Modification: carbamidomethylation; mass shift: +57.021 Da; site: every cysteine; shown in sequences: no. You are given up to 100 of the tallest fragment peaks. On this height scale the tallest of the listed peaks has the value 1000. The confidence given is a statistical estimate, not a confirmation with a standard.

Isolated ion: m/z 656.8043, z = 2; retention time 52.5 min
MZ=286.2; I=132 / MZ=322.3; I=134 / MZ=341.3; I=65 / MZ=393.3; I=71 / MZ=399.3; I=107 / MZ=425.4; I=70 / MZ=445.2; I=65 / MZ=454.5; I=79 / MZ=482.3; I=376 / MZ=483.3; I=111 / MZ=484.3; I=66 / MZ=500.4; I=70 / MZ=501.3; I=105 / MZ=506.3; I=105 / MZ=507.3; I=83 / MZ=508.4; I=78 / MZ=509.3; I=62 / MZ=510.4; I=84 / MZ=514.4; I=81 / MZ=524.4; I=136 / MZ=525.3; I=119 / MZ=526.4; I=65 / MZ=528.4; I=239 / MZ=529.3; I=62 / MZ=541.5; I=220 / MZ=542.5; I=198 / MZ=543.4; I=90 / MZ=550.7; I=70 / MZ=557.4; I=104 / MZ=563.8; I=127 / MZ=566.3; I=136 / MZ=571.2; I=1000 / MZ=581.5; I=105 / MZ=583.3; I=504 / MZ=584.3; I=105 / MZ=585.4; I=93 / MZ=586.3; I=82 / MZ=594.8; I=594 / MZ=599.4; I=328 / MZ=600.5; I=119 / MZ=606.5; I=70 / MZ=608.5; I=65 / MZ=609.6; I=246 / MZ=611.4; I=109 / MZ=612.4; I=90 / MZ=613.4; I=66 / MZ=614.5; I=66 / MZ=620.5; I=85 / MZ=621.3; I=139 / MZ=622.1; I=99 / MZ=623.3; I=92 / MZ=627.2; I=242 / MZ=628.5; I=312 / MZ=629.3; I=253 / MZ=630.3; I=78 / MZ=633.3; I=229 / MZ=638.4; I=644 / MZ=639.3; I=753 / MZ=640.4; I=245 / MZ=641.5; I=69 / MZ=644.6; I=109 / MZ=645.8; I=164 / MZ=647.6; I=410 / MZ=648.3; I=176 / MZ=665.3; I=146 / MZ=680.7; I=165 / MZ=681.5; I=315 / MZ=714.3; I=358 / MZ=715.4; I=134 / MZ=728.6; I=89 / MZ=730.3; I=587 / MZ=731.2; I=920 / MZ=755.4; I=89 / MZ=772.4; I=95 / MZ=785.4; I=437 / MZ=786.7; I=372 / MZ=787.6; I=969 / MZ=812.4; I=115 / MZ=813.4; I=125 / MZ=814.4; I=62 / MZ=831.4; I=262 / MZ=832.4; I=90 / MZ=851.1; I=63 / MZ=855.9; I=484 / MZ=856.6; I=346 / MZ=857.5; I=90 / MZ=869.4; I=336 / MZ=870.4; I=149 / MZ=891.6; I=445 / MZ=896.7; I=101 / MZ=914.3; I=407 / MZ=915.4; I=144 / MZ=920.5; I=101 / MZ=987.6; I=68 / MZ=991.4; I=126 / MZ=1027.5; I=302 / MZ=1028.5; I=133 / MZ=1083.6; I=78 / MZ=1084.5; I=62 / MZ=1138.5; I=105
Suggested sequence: DAVLEAMTCFR
Certainty: confident, 99%
Mods: only the fixed ones
Molecular formula: C55H89N15O18S2
Backbone bonds with an ion: 9 of 10
Order not fixed by the main ion series: D1-A2
Labelled peaks:
- b3, 286.2
- y2, 322.3
- y6^2+, 393.3
- b4, 399.3
- y3, 482.3
- y3 isotope, 483.3
- y8^2+, 514.4
- b5, 528.4
- b5 isotope, 529.3
- y9^2+, 563.8
- y4, 583.3
- y4 isotope, 584.3
- b6 or y10^2+, 599.4
- prec-H2O^2+, 647.6
- y5, 714.3
- y5 isotope, 715.4
- b7, 730.3
- y6, 785.4
- b8-H2O, 813.4
- b8, 831.4
- b8 isotope, 832.4
- y7, 914.3
- y7 isotope, 915.4
- b9, 991.4
- y8, 1027.5
- y8 isotope, 1028.5
- b10, 1138.5

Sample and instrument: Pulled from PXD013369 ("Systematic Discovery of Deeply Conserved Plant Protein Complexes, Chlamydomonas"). Organism: Chlamydomonas reinhardtii. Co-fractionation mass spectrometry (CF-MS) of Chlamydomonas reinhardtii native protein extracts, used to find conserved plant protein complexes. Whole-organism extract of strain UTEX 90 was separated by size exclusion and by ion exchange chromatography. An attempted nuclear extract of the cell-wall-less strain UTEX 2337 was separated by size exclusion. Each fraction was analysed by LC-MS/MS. Sample details: run type: fraction series; material: whole cells; fraction: 50. Digestion: trypsin. Acquired with CID fragmentation. MS2 resolution: low (0.5 m/z tolerance).